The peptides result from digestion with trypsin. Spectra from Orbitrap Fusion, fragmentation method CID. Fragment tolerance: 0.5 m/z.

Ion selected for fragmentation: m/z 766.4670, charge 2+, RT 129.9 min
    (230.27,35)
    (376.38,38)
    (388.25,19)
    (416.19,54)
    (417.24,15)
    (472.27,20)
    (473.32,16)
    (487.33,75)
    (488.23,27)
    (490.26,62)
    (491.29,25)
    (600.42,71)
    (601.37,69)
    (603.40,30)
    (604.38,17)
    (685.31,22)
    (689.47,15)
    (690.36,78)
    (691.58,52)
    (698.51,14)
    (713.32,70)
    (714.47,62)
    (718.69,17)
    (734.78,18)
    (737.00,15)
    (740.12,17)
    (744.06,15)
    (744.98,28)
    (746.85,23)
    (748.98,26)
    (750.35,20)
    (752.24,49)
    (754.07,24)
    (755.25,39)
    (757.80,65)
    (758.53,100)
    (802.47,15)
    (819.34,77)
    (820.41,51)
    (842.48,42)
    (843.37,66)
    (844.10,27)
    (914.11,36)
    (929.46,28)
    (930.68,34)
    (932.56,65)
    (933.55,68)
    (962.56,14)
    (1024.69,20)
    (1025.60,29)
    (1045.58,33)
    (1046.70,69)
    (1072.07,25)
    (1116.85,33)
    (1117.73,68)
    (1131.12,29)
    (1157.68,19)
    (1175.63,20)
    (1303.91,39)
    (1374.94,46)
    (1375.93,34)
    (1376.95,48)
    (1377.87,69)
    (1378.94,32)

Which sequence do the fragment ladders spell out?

The precursor ion (m/z 766.4670, charge 2+) has a neutral mass of 1530.919 Da.

Reading the y ions from the C-terminus, with water plus a proton (19.018) as the start:
y1 376.38: +357.36 = K(+229.16)
y2 490.26: +113.88 = N
y3 603.40: +113.14 = L/I
y4 690.36: +86.96 = S
y5 819.34: +128.98 = E
y6 932.56: +113.22 = L/I
y7 1045.58: +113.02 = L/I
From the last y ion up to MH+: 486.35 = a mass that would fit A + W, or C(+57.02) + P, or E + Q, or R + T, after taking off the terminal +229.16

With a proton (1.007) as the starting point, the b ladder from the N-terminus reads:
b1 416.19: +415.18 = W with the terminal +229.16
b2 487.33: +71.14 = A
b3 600.42: +113.09 = L/I
b4 713.32: +112.90 = L/I
b5 842.48: +129.16 = E
b6 929.46: +86.98 = S
The last b ion falls 584.46 short of MH+ minus water, which corresponds to a stretch that the mass alone does not identify

With a calculated mass of 1530.918 Da, (+229.16)-WALLESINK(+229.16) is the matched peptide. The masses do not tell L from I, so that choice is not read from the ladders.

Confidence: 0.99
Assigned peaks:
y1 376.38
a1 388.25
b1 416.19
b1 isotope 417.24
y2-18 472.27
b2 487.33
b2 isotope 488.23
y2 490.26
y2 isotope 491.29
b3 600.42
y3 603.40
y4 690.36
b4 713.32
precursor-18^2 757.80
y5-17 802.47
y5 819.34
y5 isotope 820.41
b5 842.48
b6 929.46
y6 932.56
y7 1045.58